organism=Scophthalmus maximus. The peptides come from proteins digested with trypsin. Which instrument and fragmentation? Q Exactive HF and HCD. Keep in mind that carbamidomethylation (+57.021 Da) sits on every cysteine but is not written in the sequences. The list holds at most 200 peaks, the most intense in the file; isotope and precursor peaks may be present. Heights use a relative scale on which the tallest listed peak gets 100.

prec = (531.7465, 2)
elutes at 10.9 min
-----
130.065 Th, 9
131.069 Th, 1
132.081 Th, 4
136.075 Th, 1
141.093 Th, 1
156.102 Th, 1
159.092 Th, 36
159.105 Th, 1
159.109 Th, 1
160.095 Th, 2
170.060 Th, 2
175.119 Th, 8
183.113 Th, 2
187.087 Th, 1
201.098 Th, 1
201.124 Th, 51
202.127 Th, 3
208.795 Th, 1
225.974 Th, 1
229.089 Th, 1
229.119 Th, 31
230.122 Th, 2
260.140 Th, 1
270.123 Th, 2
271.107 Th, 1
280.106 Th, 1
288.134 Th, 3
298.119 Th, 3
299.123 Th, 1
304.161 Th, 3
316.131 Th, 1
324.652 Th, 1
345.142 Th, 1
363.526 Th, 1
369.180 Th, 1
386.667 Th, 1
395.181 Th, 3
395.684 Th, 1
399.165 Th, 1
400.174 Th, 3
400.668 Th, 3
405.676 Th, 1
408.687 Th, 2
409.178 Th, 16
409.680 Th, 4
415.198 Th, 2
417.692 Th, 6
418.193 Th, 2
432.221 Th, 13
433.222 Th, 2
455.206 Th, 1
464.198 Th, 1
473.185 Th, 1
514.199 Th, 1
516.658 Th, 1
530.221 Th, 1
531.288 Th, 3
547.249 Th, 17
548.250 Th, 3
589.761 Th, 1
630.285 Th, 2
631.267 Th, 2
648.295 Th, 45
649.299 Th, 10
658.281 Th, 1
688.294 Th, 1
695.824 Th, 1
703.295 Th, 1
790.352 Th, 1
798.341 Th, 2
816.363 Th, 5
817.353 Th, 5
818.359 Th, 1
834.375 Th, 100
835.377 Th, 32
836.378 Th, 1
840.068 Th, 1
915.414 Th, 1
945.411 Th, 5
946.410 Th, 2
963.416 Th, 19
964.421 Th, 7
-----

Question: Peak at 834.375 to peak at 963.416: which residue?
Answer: Gap: 129.041 | Match: glutamate (E) | Residue mass: 129.043

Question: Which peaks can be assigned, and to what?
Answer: 175.119 = y1, 304.161 = y2, 432.221 = y3, 547.249 = y4, 648.295 = y5, 324.652 = y5++, 834.375 = y6, 417.692 = y6++, 963.416 = y7, 229.119 = b2, 415.198 = b3, 631.267 = b5, 630.285 = y5-H2O, 816.363 = y6-H2O, 817.353 = y6-NH3, 408.687 = y6-H2O++, 409.178 = y6-NH3++, 945.411 = y7-H2O, 201.124 = a2, 260.140 = int WT-CO, 270.123 = int WT-H2O, 288.134 = int WT, 298.119 = int EW-H2O, 316.131 = int EW, 345.142 = int TDQ, 159.092 = W immonium, 160.095 = W immonium M+1, 202.127 = a2 M+1, 230.122 = b2 M+1, 299.123 = int EW-H2O M+1, 409.680 = y6-NH3++ M+1, 418.193 = y6++ M+1, 433.222 = y3 M+1, 548.250 = y4 M+1, 649.299 = y5 M+1, 818.359 = y6-NH3 M+1, 835.377 = y6 M+1, 836.378 = y6 M+2, 946.410 = y7-H2O M+1, 964.421 = y7 M+1

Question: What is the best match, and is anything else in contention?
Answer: VEWTDQER (prob. 99%)